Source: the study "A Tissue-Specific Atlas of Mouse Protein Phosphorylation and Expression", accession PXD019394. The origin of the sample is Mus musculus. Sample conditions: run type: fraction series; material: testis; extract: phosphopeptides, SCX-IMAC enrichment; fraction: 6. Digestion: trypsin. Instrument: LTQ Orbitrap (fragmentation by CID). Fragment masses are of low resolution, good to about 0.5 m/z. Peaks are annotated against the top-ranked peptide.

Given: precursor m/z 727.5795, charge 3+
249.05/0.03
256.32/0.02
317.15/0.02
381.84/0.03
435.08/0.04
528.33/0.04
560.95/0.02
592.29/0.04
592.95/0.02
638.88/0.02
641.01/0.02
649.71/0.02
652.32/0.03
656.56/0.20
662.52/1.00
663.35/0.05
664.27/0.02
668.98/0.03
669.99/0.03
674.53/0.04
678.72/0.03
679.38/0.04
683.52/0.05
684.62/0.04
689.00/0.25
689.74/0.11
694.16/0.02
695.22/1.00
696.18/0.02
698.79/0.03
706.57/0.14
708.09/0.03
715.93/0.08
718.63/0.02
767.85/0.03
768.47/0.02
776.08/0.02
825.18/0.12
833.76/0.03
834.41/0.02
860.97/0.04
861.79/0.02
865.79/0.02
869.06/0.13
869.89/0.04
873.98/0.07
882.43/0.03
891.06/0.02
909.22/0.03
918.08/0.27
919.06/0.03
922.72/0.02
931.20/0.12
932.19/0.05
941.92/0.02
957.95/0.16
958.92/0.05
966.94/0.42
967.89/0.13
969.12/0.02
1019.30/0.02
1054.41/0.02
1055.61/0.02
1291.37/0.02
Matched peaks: 381.84 y6++, 1054.41 y8 +YE, 592.29 y9++ +E, 873.98 y13++, 931.20 y14++ +D, 966.94 y15++ +A, 249.05 b2 +TM(ox), 435.08 b4 +AD, 767.85 y12-H3PO4++, 825.18 y13-H3PO4++, 882.43 y14-H3PO4++, 918.08 y15-H3PO4++, 957.95 y15-H2O++, 695.22 p-H3PO4+++
Top candidate: TM(ox)ADNS(ph)S(ph)DEYEEDNKEK
Match confidence: high, 98%
Other candidates: n/a
Modified residues: oxidation on M2, phosphorylation on S6 and phosphorylation on S7; Calculated monoisotopic mass: 2179.7178 Da; Mass error: -0.5 ppm; Protein match: Intraflagellar transport protein 46 homolog (Ift46, A0A5F8MPR6); Position in protein: 51-67; Species: Mus musculus; Neutral mass: 2179.717 Da; Residues whose order the peaks leave open: T1-M2, N5-D8, Y10-E11, E12-K17